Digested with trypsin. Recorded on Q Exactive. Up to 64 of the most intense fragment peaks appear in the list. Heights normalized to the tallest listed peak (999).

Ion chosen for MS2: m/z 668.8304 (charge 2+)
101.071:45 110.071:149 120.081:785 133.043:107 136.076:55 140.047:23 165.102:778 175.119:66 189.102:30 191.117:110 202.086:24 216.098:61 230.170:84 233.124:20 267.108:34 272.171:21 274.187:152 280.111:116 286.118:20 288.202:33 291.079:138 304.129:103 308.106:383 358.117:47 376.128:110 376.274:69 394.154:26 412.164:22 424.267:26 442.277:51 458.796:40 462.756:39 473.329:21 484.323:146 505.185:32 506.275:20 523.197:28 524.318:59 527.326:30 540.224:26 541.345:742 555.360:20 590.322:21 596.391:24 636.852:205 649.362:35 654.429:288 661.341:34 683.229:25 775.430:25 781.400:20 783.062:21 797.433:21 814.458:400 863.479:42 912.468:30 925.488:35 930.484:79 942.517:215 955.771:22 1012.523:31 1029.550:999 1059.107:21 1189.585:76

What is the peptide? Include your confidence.
FC[Carbamidomethyl]SQC[Carbamidomethyl]IGPIRV
Est. probability: 99%

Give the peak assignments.
274.187: y2, 484.323: y4, 541.345: y5, 654.429: y6, 814.458: y7, 942.517: y8, 1029.550: y9, 1189.585: y10, 308.106: b2, 523.197: b4, 683.229: b5, 524.318: y5-NH3, 797.433: y7-NH3, 925.488: y8-NH3, 1012.523: y9-NH3, 506.275: y9-H2O 2+, 505.185: b4-H2O, 280.111: a2, 216.098: internal-SQ, 358.117: internal-C[Carbamidomethyl]SQ-H2O, 376.128: internal-C[Carbamidomethyl]SQ, 424.267: internal-GPIR, 101.071: immonium Q, 120.081: immonium F, 133.043: immonium C(cam)

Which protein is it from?
ShKT domain-containing protein (NEMVEDRAFT_v1g241092, A7RW24), residues 121 to 131.

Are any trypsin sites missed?
Yes, 1: after R10.

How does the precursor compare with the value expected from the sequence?
Theoretical m/z = 668.8287, thus error = +2.6 ppm.